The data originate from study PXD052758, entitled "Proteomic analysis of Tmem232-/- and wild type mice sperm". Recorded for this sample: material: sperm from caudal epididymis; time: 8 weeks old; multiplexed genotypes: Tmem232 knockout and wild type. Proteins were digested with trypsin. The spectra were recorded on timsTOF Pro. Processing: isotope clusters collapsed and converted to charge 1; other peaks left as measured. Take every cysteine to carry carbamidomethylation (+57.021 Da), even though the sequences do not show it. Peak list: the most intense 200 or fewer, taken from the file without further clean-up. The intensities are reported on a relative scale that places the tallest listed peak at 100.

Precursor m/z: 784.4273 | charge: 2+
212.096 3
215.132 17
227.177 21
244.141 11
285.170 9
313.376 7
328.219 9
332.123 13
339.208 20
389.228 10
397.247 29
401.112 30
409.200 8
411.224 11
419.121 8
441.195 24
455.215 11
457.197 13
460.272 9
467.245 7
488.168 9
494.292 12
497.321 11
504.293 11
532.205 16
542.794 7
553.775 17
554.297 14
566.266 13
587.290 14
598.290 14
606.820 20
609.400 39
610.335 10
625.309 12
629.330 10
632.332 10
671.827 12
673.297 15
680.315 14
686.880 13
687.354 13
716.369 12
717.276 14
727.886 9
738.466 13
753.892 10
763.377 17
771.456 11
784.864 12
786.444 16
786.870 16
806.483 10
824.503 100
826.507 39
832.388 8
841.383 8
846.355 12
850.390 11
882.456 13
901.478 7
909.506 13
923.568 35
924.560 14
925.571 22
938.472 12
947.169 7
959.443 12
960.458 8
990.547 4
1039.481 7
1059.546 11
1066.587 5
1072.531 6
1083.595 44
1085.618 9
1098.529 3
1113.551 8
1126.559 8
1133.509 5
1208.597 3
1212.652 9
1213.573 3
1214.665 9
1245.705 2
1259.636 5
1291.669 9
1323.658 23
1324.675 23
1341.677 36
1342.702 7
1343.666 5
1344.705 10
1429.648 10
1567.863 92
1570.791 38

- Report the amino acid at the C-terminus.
  Lysine, i.e. K.

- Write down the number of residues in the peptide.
  Residues: 13.

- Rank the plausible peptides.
  LIEECVSQIVLHK
Est. probability: 99%

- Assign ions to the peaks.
  y5 609.400
y7 824.503
y8 923.568
y9 1083.595
y10 1212.652
y10++ 606.820
y11 1341.677
y12++ 727.886
b2 227.177
b8 959.443
b9 1072.531
y7-H2O 806.483
y9-NH3 1066.587
y11-H2O 1323.658
b4-H2O 467.245
a3 328.219
int. EEC-H2O 401.112
int. EEC 419.121
int. IEEC 532.205

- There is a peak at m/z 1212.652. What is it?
  m/z 1212.652 is labelled y10, which refers to the last 10 residues (ECVSQIVLHK), charge 1+.